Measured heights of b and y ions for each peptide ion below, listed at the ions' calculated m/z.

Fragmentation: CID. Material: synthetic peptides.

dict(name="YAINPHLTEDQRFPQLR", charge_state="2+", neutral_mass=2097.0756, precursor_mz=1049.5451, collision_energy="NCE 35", MZ=np.array([462.235, 513.314, 559.287, 660.383, 696.346, 701.875, 770.405, 793.392, 809.430, 816.484, 818.931, 841.918, 875.953, 905.947, 910.478, 932.495, 944.542, 962.489, 968.013, 1039.521, 1059.569, 1154.548, 1282.606, 1289.660, 1402.744, 1438.707, 1585.776, 1923.971]), h=np.array([2, 11, 1, 12, 7, 1, 10, 2, 15, 3, 29, 3, 3, 4, 8, 4, 100, 3, 1, 6, 3, 80, 2, 3, 1, 5, 3, 6]), ann=["b(4)", "y(4)", "b(5)", "y(5)", "b(6)", "y(11)^2", "y(12)^2", "b(13)^2", "b(7)", "y(6)", "y(13)^2", "b(14)^2", "y(14)^2", "b(15)^2", "b(8)", "y(15)^2", "y(7)", "b(16)^2", "y(16)^2", "b(9)", "y(8)", "b(10)", "b(11)", "y(10)", "y(11)", "b(12)", "b(13)", "b(16)"])

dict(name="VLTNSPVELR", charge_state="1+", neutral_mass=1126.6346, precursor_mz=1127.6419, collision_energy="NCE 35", MZ=np.array([417.246, 515.282, 516.314, 612.335, 613.367, 700.399, 711.404, 814.442, 840.446, 915.489, 953.530, 1028.573]), h=np.array([7, 8, 4, 6, 100, 96, 12, 42, 21, 46, 33, 11]), ann=["y(3)", "b(5)", "y(4)", "b(6)", "y(5)", "y(6)", "b(7)", "y(7)", "b(8)", "y(8)", "b(9)", "y(9)"])

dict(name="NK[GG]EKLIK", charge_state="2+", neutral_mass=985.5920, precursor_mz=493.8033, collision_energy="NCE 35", MZ=np.array([147.113, 251.192, 260.197, 307.666, 315.713, 357.188, 364.208, 373.281, 420.751, 436.782, 501.376, 614.326, 630.419, 727.410, 840.494, 872.556]), h=np.array([24, 1, 19, 1, 4, 99, 6, 28, 20, 100, 19, 43, 95, 86, 85, 4]), ann=["y(1)", "y(4)^2", "y(2)", "b(4)^2", "y(5)^2", "b(2)", "b(5)^2", "y(3)", "b(6)^2", "y(6)^2", "y(4)", "b(4)", "y(5)", "b(5)", "b(6)", "y(6)"])

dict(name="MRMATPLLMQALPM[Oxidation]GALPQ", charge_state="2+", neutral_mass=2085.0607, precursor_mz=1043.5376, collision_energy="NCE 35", MZ=np.array([357.213, 485.272, 490.226, 591.274, 729.360, 801.411, 829.916, 842.444, 865.435, 913.481, 914.495, 921.977, 970.503, 978.017, 1172.580, 1173.594, 1244.631, 1285.664, 1357.715, 1495.801, 1596.849, 1601.803, 1729.862, 1798.926, 1842.946]), h=np.array([4, 1, 2, 12, 80, 9, 5, 12, 21, 40, 33, 59, 17, 2, 8, 14, 16, 2, 100, 12, 2, 3, 8, 1, 53]), ann=["y(3)", "y(5)", "b(4)", "b(5)", "y(7)", "b(7)", "b(15)^2", "y(8)", "b(16)^2", "y(9)", "b(8)", "b(17)^2", "b(18)^2", "y(18)^2", "y(11)", "b(10)", "b(11)", "y(12)", "b(12)", "y(14)", "y(15)", "b(14)", "b(16)", "y(17)", "b(17)"])

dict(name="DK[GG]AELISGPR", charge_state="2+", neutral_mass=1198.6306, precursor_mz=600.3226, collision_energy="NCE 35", MZ=np.array([272.172, 321.700, 329.193, 358.172, 416.225, 429.209, 529.309, 542.809, 558.252, 642.393, 671.336, 771.436, 784.420, 842.473, 871.452, 928.473]), h=np.array([4, 1, 21, 22, 65, 24, 36, 71, 14, 32, 16, 50, 35, 100, 15, 3]), ann=["y(2)", "y(6)^2", "y(3)", "b(2)", "y(4)", "b(3)", "y(5)", "y(9)^2", "b(4)", "y(6)", "b(5)", "y(7)", "b(6)", "y(8)", "b(7)", "b(8)"])

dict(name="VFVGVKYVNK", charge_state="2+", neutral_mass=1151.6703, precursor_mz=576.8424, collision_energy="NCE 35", MZ=np.array([247.144, 261.156, 315.702, 346.213, 360.224, 375.729, 403.234, 404.240, 446.768, 453.774, 502.302, 503.790, 523.287, 527.308, 630.397, 651.382, 750.451, 793.461, 807.472, 892.529, 906.541, 1006.572, 1053.609]), h=np.array([38, 8, 2, 9, 5, 9, 13, 8, 3, 100, 11, 18, 21, 51, 3, 23, 10, 5, 67, 14, 43, 12, 2]), ann=["b(2)", "y(2)", "b(6)^2", "b(3)", "y(3)", "y(6)^2", "b(4)", "y(7)^2", "b(8)^2", "y(8)^2", "b(5)", "b(9)^2", "y(4)", "y(9)^2", "b(6)", "y(5)", "y(6)", "b(7)", "y(7)", "b(8)", "y(8)", "b(9)", "y(9)"])

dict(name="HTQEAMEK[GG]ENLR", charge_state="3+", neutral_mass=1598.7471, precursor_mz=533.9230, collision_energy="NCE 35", MZ=np.array([175.119, 239.114, 248.611, 284.130, 288.203, 349.650, 367.172, 387.217, 402.246, 414.171, 451.738, 496.215, 517.258, 552.777, 567.252, 599.761, 617.298, 656.783, 681.328, 698.293, 713.325, 731.851, 773.426, 827.335, 902.469, 1033.510]), h=np.array([9, 4, 1, 3, 9, 2, 2, 28, 34, 8, 16, 100, 17, 10, 33, 3, 2, 2, 10, 29, 9, 9, 24, 22, 14, 3]), ann=["y(1)", "b(2)", "b(4)^2", "b(5)^2", "y(2)", "b(6)^2", "b(3)", "y(5)^2", "y(3)", "b(7)^2", "y(6)^2", "b(4)", "y(7)^2", "y(8)^2", "b(5)", "b(9)^2", "y(9)^2", "b(10)^2", "y(10)^2", "b(6)", "b(11)^2", "y(11)^2", "y(5)", "b(7)", "y(6)", "y(7)"])

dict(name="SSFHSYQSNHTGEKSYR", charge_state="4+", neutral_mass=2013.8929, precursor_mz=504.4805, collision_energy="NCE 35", MZ=np.array([175.071, 213.111, 277.158, 326.498, 338.182, 341.680, 355.151, 364.512, 392.500, 393.523, 419.180, 420.714, 425.214, 426.183, 436.209, 445.190, 459.199, 462.696, 488.204, 489.244, 490.564, 519.717, 546.231, 553.309, 559.913, 565.261, 588.247, 589.781, 614.268, 638.771, 643.294, 653.810, 667.281, 709.294, 731.803, 735.342, 739.373, 778.858, 795.850, 837.353, 840.421, 847.388]), h=np.array([8, 6, 3, 2, 6, 12, 3, 2, 2, 8, 9, 11, 19, 3, 3, 3, 7, 5, 5, 22, 3, 19, 19, 10, 31, 50, 2, 82, 100, 3, 35, 11, 2, 5, 17, 6, 5, 16, 5, 3, 2, 1]), ann=["b(2)", "y(3)^2", "y(4)^2", "y(8)^3", "y(2)", "y(5)^2", "b(6)^2", "y(9)^3", "b(10)^3", "y(10)^3", "b(7)^2", "y(7)^2", "y(3)", "b(11)^3", "y(11)^3", "b(12)^3", "b(4)", "b(8)^2", "b(13)^3", "y(8)^2", "y(12)^3", "b(9)^2", "b(5)", "y(4)", "b(15)^3", "y(14)^3", "b(10)^2", "y(10)^2", "b(16)^3", "b(11)^2", "y(16)^3", "y(11)^2", "b(12)^2", "b(6)", "b(13)^2", "y(12)^2", "y(6)", "y(13)^2", "b(14)^2", "b(7)", "y(7)", "y(14)^2"])

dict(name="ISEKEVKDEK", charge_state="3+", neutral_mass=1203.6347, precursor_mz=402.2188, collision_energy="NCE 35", MZ=np.array([147.113, 201.123, 276.155, 309.676, 330.166, 343.690, 374.198, 391.182, 407.737, 438.245, 458.261, 465.251, 502.767, 519.277, 529.772, 546.283, 587.304, 686.372]), h=np.array([1, 3, 25, 30, 2, 6, 2, 5, 3, 5, 4, 100, 16, 2, 9, 82, 10, 1]), ann=["y(1)", "b(2)", "y(2)", "y(5)^2", "b(3)", "b(6)^2", "y(6)^2", "y(3)", "b(7)^2", "y(7)^2", "b(4)", "b(8)^2", "y(8)^2", "y(4)", "b(9)^2", "y(9)^2", "b(5)", "b(6)"])